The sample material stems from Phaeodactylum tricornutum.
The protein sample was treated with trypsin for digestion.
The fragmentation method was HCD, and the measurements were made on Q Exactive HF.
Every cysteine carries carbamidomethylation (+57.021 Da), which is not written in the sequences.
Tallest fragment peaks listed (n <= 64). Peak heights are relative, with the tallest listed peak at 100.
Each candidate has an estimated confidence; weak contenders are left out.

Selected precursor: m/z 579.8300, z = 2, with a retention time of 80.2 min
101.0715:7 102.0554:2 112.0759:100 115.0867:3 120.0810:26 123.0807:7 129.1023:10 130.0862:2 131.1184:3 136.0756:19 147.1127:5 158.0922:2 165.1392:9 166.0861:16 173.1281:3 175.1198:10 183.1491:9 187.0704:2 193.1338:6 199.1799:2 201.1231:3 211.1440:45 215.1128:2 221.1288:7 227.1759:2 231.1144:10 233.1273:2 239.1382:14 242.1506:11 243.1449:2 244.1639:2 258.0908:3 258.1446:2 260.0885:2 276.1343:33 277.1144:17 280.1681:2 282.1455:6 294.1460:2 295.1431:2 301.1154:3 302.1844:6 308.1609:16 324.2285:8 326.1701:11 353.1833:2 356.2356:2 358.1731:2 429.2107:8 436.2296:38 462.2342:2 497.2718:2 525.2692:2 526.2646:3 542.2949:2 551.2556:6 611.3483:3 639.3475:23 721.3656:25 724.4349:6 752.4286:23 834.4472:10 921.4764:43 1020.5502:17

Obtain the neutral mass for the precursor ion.
1157.645 Da, calculated as (m/z − 1.00728) × 2.

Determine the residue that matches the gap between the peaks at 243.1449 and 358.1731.
The residue matching the gap of 115.0282 is aspartate (D), residue mass 115.0269.

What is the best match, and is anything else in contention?
- KNDAPIIIQF	secure

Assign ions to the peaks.
101.0715,imm. Q
120.0810,imm. F
166.0861,y1
243.1449,b2
276.1343,y2-H2O
277.1144,y2-NH3
294.1460,y2
358.1731,b3
429.2107,b4
526.2646,b5
611.3483,a6
639.3475,b6
724.4349,a7
752.4286,b7

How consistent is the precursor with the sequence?
With a calculated m/z of 579.8295, the error comes to +0.9 ppm.